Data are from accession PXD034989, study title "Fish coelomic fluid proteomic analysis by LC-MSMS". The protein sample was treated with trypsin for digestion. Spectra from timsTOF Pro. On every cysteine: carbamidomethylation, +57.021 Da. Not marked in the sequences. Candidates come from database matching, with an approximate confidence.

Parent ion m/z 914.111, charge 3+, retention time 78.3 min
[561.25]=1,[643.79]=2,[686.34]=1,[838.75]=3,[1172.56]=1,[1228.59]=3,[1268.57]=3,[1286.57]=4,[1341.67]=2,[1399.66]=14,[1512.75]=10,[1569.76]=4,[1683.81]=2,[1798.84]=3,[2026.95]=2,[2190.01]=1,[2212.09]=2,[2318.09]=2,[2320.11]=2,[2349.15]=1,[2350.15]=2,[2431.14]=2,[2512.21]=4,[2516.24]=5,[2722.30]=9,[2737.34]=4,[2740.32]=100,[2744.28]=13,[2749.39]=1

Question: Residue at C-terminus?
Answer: Lysine, symbol K.

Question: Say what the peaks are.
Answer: 1228.59 = y11, 1341.67 = y12, 2212.09 = y20, 2349.15 = y21, 2512.21 = y22, 1286.57 = b11, 643.79 = b11²⁺, 1399.66 = b12, 1512.75 = b13, 1569.76 = b14, 1683.81 = b15, 1798.84 = b16, 2026.95 = b18, 2190.01 = b19, 2318.09 = b21, 2431.14 = b22, 561.25 = b10-H2O²⁺, 1268.57 = b11-H2O, 2740.32 = parent, 2350.15 = y21 isotope

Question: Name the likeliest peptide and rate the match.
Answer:
1. IDYHDGTVHTFLIGNDLDYGAIYK (secure, 99%)

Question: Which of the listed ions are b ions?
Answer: b11, b12, b13, b14, b15, b16, b18, b19, b21 and b22.